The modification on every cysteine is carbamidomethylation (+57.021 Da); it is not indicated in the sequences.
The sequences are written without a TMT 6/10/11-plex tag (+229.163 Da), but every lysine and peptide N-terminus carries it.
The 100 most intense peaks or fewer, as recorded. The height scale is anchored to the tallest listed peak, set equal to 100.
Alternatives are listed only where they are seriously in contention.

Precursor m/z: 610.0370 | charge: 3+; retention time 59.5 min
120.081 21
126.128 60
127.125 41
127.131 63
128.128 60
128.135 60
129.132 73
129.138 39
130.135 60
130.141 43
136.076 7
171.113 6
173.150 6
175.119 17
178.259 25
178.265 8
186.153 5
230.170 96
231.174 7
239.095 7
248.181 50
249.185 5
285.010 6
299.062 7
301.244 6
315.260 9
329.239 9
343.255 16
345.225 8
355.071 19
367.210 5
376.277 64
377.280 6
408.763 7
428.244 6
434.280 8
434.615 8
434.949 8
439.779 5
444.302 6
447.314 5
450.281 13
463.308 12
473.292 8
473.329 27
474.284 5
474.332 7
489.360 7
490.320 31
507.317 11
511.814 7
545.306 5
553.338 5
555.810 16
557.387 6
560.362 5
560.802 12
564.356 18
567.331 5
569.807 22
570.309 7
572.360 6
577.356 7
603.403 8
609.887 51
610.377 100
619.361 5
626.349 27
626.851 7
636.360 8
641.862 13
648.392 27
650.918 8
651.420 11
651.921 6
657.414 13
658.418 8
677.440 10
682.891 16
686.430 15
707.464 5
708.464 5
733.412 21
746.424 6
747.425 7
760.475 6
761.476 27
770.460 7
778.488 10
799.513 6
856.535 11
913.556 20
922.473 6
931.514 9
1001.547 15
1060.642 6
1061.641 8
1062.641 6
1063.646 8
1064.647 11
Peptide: ITLELGGHTLTSK
How sure: confident
Modifications: only the fixed ones | Formula: C76[13C]8H144N18[15N]2O24 | Monoisotopic mass: 1827.0871 Da | Precursor mass error: +1.1 ppm | Share of listed intensity explained: 48% | Cleavages seen: 12 of 12 | Neutral mass: 1827.089 Da | Stretches of unproven order: none
Interpreted peaks: 126.128 reporter ion; 127.125 reporter ion; 127.131 reporter ion; 128.128 reporter ion; 128.135 reporter ion; 129.132 reporter ion; 129.138 reporter ion; 130.135 reporter ion; 130.141 reporter ion; 230.170 intact tag; 231.174 intact tag isotope; 315.260 a1; 343.255 b1; 376.277 y1; 377.280 y1 isotope; 444.302 b2; 463.308 y2; 557.387 b3; 564.356 y3; 567.331 b9-H2O++; 636.360 y10++; 677.440 y4; 686.430 b4; 760.475 y5-H2O; 778.488 y5; 799.513 b5; 856.535 b6; 913.556 b7

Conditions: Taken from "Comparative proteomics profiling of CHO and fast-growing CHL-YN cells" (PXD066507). The biological source of the sample is Cricetulus griseus. The sample: tmt channels: CHO-K1-IgG cells, CHL-YN-IgG cells, lung tissue (triplicates); fraction: 24. The sample was digested using trypsin. How were the spectra acquired? On Orbitrap Fusion Lumos, using HCD.